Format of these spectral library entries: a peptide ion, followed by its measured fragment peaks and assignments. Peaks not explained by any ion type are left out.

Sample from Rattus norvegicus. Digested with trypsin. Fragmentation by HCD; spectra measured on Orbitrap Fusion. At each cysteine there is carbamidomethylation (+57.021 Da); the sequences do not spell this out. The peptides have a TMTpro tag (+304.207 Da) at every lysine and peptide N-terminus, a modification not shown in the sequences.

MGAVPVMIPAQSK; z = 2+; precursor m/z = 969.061
mz: 169.13; height: 9; id: internal VP-CO,
mz: 197.13; height: 17; id: internal VP,
mz: 297.16; height: 5; id: internal PAQ,
mz: 305.21; height: 26; id: whole tag,
mz: 328.17; height: 12; id: internal PVM,
mz: 408.26; height: 9; id: a1,
mz: 436.25; height: 25; id: b1,
mz: 451.32; height: 24; id: y1,
mz: 493.28; height: 45; id: b2,
mz: 536.32; height: 29; id: a3,
mz: 538.35; height: 22; id: y2,
mz: 564.31; height: 100; id: b3,
mz: 635.39; height: 20; id: a4,
mz: 649.38; height: 5; id: y3-NH3,
mz: 663.38; height: 61; id: b4,
mz: 666.41; height: 9; id: y3,
mz: 817.47; height: 4; id: y5-NH3,
mz: 834.50; height: 62; id: y5,
mz: 859.50; height: 12; id: b6,
mz: 947.59; height: 5; id: y6,
mz: 990.54; height: 12; id: b7,
mz: 1103.63; height: 6; id: b8,
mz: 1274.74; height: 5; id: y9
Match confidence: confident, 99%